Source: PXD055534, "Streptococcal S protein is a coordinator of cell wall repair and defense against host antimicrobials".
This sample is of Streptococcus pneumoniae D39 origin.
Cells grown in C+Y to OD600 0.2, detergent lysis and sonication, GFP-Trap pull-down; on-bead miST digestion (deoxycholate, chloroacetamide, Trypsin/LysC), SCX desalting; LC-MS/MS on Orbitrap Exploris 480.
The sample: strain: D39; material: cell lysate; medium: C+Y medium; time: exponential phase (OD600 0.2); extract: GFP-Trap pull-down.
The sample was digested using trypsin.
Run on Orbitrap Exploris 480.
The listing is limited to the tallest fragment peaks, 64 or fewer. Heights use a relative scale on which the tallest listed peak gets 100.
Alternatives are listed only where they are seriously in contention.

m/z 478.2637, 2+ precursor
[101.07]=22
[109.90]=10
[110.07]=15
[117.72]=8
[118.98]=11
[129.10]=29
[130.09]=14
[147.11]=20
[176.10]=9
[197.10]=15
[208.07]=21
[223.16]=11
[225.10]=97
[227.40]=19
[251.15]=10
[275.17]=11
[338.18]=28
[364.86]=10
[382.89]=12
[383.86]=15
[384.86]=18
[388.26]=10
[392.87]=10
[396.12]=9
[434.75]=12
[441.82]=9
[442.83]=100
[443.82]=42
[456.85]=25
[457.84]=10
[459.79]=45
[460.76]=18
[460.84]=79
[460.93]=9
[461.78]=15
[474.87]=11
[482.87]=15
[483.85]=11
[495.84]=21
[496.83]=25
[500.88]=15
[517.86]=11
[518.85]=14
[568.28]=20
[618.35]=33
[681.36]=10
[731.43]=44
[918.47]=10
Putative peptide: SHITELQK (0.99)
Mods: none; Calculated mass: 954.5134 Da; Error: -0.6 ppm; Intensity explained: 37%; Source protein: Glycosyl hydrolase family 25 (SPD_0873, A0A0H2ZPV5); Position in protein: 106-113; Organism: Streptococcus pneumoniae; Precursor neutral mass: 954.513 Da; Residues whose order the peaks leave open: T4-E5
Fragment assignments: b2 at 225.10, y6 at 731.43, y5 at 618.35, y1-18 at 129.10, b3 at 338.18, immonium Q at 101.07, y1 at 147.11, b5 at 568.28, a2 at 197.10, immonium H at 110.07, y1-17 at 130.09, y7^2 at 434.75, y2 at 275.17, y3 at 388.26, b6 at 681.36